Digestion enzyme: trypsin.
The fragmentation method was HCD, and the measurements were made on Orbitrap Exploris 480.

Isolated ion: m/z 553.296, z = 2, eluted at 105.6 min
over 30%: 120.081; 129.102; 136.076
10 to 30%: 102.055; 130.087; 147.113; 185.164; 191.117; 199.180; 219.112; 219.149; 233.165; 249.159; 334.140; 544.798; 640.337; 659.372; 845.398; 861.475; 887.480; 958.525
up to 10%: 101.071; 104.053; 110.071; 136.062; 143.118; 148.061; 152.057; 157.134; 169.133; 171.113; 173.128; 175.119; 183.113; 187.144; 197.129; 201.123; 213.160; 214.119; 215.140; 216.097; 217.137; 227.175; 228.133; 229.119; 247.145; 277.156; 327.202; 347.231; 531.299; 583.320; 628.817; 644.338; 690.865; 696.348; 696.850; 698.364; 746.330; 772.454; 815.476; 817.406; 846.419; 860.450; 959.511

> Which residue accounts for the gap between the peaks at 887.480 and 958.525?
Difference 71.045, in line with alanine (A) (residue mass 71.037).

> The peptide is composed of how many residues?
It contains 10 residues.

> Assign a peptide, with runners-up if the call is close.
FADLQEALAK
How sure: 99%

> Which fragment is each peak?
101.071 = imm Q | 102.055 = imm E | 120.081 = imm F | 129.102 = y1-H2O | 130.087 = y1-NH3 | 147.113 = y1 | 191.117 = a2 | 201.123 = y2-NH3 | 219.112 = b2 | 334.140 = b3 | 659.372 = y6 | 772.454 = y7 | 887.480 = y8 | 958.525 = y9